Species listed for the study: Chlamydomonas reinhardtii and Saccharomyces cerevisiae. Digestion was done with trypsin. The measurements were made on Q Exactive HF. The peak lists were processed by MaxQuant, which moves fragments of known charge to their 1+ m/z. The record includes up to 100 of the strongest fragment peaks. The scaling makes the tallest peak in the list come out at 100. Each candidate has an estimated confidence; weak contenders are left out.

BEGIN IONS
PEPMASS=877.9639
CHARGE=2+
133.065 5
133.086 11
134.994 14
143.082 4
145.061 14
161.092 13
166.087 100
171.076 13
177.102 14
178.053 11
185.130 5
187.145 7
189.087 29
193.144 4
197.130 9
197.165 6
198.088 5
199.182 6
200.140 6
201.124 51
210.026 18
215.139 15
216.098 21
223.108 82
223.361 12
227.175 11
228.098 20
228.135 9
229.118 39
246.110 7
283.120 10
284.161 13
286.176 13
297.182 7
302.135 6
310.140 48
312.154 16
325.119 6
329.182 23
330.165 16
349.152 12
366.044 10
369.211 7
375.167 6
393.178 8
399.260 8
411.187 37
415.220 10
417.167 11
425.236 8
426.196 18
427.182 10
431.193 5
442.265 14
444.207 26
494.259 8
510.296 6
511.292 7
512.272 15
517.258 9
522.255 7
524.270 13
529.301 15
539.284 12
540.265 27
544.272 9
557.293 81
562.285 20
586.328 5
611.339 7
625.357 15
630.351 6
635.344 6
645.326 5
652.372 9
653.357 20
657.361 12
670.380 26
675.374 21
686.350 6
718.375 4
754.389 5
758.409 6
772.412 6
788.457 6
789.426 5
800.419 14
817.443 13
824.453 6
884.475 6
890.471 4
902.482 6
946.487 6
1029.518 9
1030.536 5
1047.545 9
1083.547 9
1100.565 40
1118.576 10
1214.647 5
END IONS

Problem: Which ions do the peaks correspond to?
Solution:
145.061 → int(SG)
161.092 → int(TS-28)
166.087 → y1
171.076 → int(TS-18)
185.130 → int(AL)
187.145 → int(LT-28)
189.087 → int(TS)
197.130 → int(LT-18)
198.088 → int(TN-18)
199.182 → int(LL-28)
200.140 → int(NL-28)
201.124 → a2
215.139 → int(LT)
216.098 → int(TN)
223.108 → y2
227.175 → int(LL)
228.098 → int(TSG-18)
228.135 → int(NL)
229.118 → b2
246.110 → int(TSG)
286.176 → int(TAL)
302.135 → int(ETA)
310.140 → y3
312.154 → b3-18
329.182 → int(LTN)
330.165 → b3
393.178 → y4-18
399.260 → int(TALL)
411.187 → y4
415.220 → int(ETAL)
426.196 → b4-18
427.182 → b4-17
442.265 → int(LTNL)
444.207 → b4
524.270 → y5
529.301 → a5
539.284 → b5-18
540.265 → b5-17
557.293 → b5
652.372 → b6-18
653.357 → b6-17
670.380 → b6
800.419 → b7-17
817.443 → b7
946.487 → b8
1029.518 → b9-18
1047.545 → b9
1100.565 → b10-18
1118.576 → b10
1214.647 → b11-17

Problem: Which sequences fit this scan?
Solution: DLTNLLFETALLTSGF
Assignment confidence: near certain, 99%

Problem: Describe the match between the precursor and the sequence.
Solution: The calculated m/z comes out at 877.9642, for an error of -0.3 ppm.

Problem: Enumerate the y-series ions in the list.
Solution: y1, y2, y3, y4 and y5.

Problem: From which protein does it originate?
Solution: ATP-dependent molecular chaperone HSC82 (HSC82, P15108, Saccharomyces cerevisiae), residues 637 to 652.